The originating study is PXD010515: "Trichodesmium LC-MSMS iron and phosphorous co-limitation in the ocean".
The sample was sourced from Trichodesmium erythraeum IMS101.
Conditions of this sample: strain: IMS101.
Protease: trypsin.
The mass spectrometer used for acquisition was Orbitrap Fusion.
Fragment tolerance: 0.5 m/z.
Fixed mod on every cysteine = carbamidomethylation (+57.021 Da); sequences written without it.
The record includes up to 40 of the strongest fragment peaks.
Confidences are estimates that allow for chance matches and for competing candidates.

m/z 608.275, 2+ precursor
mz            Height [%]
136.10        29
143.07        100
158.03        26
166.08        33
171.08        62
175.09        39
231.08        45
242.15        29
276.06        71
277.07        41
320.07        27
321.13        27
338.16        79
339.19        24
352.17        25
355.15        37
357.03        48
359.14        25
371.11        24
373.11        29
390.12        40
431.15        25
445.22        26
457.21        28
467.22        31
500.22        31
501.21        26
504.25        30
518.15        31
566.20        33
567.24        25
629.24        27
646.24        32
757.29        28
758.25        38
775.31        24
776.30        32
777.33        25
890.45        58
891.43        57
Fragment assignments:
166.08	y1
390.12	b3
518.15	b4
646.24	b5
775.31	b6
276.06	y2-H2O
373.11	b3-NH3
500.22	b4-H2O
629.24	b5-NH3
757.29	b6-H2O
Proposed peptides: {"QNFQQEFQF": "secure"}
Backbone bonds with an ion: 5 of 8
From protein: GerMN domain-containing protein (Tery_1316, Q116D4)
Residues: 224-232
Taxon: Trichodesmium erythraeum
Measured neutral mass: 1214.535 Da
Order not fixed by the main ion series: Q1-F3, F7-Q8